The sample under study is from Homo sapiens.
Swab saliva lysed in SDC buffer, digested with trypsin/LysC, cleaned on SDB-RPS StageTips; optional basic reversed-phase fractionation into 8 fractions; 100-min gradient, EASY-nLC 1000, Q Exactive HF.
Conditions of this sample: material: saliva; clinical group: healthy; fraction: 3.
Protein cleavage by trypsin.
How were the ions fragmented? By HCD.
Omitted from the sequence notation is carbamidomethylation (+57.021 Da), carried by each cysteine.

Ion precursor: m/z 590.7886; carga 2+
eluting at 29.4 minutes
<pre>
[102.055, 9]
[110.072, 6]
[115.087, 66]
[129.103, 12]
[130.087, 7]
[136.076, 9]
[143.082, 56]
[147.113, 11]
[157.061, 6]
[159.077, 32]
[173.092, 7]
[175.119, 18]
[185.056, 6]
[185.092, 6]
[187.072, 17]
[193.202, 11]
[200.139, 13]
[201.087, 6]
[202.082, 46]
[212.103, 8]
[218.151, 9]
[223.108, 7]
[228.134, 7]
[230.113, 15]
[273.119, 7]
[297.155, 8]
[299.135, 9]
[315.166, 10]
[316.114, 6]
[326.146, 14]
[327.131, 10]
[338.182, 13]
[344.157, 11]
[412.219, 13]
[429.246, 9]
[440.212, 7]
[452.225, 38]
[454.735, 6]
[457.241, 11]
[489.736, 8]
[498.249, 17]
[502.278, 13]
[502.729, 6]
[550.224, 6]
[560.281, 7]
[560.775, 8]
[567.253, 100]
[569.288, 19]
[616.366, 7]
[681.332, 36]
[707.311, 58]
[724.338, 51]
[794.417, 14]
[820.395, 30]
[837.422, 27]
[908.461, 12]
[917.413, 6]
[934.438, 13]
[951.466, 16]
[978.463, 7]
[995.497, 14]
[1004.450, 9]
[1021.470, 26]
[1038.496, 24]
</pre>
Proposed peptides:
- AASNLR[Deamidated]DNYR: 99%
Monoisotopic mass: 1179.5632 Da
Precursor error: -0.5 ppm
Backbone bonds with an ion: 8 of 9
Protein match: Protein disulfide-isomerase A3 (PDIA3, P30101)
Position in protein: 174-183
Species: Homo sapiens
Order not shown by the fragments: none
Annotation:
| m/z | ion |
|---|---|
| 115.087 | a2 |
| 136.076 | imm Y |
| 143.082 | b2 |
| 159.077 | int AS |
| 175.119 | y1 |
| 200.139 | int NL-28 |
| 202.082 | int SN |
| 212.103 | b3-18 |
| 228.134 | int NL |
| 230.113 | b3 |
| 273.119 | int R[Deamidated]D |
| 297.155 | int SNL-18 |
| 315.166 | int SNL |
| 326.146 | b4-18 |
| 327.131 | b4-17 |
| 338.182 | y2 |
| 344.157 | b4 |
| 429.246 | a5 |
| 440.212 | b5-17 |
| 452.225 | y3 |
| 457.241 | b5 |
| 550.224 | y4-17 |
| 567.253 | y4 |
| 707.311 | y5-17 |
| 724.338 | y5 |
| 820.395 | y6-17 |
| 837.422 | y6 |
| 934.438 | y7-17 |
| 951.466 | y7 |
| 1021.470 | y8-17 |
| 1038.496 | y8 |